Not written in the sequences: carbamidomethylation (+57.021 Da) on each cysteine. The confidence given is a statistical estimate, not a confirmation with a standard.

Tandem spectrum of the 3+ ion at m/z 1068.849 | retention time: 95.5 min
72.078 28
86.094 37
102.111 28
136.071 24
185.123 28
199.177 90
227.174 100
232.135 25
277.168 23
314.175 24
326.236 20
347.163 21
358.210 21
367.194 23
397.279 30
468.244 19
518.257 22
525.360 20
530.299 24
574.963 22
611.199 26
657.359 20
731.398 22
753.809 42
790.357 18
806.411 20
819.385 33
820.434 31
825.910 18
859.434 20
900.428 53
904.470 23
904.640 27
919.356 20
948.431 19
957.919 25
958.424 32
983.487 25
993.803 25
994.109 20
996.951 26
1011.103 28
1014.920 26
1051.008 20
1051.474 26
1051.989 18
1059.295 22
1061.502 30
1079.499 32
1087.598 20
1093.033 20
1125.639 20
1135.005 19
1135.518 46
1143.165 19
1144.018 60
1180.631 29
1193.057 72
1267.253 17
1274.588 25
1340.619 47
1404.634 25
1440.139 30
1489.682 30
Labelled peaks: 347.163 y3 | 900.428 y17 2+ | 1079.499 y20 2+ | 1193.057 y22 2+ | 1274.588 y23 2+ | 1404.634 y25 2+ | 1440.139 y26 2+ | 1489.682 y27 2+ | 227.174 b2 | 397.279 b4 | 657.359 b6 | 820.434 b7 | 1135.005 y21-NH3 2+ | 199.177 a2 | 72.078 immonium V | 86.094 immonium L/I
Best candidate: LLVAEMYVQGWDYPLHLGVTEAGEGEDGR
ID confidence: probable, 90%
PTMs: none | Formula: C143H214N36O46S | Explained intensity: 35% | Backbone bonds with an ion: 8 of 28

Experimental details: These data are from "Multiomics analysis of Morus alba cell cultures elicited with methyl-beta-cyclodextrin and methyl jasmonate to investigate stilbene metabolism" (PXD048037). Organism of origin: Morus alba. The sample: material: suspension culture cells; extract: total protein, phenol extraction, tryptic digest; time: 72 h. The proteins had been digested by trypsin. Measured on 6550 iFunnel Q-TOF LC/MS (CID).